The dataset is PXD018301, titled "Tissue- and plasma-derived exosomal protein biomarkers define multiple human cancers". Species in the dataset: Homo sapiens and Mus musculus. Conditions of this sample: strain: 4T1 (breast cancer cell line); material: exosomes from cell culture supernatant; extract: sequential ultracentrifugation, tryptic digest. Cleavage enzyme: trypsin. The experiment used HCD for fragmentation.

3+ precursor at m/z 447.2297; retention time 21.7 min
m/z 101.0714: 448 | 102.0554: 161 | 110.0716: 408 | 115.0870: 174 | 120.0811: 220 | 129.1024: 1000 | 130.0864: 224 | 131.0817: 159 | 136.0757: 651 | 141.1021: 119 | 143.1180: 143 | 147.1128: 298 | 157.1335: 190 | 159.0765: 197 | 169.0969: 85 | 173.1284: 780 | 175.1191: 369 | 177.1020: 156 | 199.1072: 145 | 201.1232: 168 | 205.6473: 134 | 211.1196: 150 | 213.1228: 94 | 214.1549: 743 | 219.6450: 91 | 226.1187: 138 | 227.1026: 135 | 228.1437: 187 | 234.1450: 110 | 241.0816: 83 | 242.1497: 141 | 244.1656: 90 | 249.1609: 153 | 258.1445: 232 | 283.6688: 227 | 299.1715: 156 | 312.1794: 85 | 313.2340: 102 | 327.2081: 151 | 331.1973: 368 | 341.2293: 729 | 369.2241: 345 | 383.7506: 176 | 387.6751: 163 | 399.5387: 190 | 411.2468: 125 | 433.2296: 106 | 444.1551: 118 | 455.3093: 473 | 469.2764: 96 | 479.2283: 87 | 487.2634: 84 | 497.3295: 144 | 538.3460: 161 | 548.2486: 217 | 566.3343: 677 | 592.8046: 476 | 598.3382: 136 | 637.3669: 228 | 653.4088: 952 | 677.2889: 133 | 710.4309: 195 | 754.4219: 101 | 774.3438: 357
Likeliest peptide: ARLPQPEGC[Carbamidomethyl]PSK (confidence 0.99)
PTMs: carbamidomethylation on C9; Calculated mass: 1338.6714 Da; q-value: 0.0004; Precursor neutral mass: 1338.667 Da
Annotated peaks: y1 147.1128, y2 234.1450, y3 331.1973, y5 548.2486, y6 677.2889, y7 774.3438, y7 2+ 387.6751, b2 228.1437, b3 341.2293, b4 2+ 219.6450, b5 566.3343, b5 2+ 283.6688, y1-H2O 129.1024, y1-NH3 130.0864, b2-NH3 211.1196, a3 313.2340, a5 538.3460, internal-PEGC[Carbamidomethyl] 444.1551, Q immonium 101.0714, E immonium 102.0554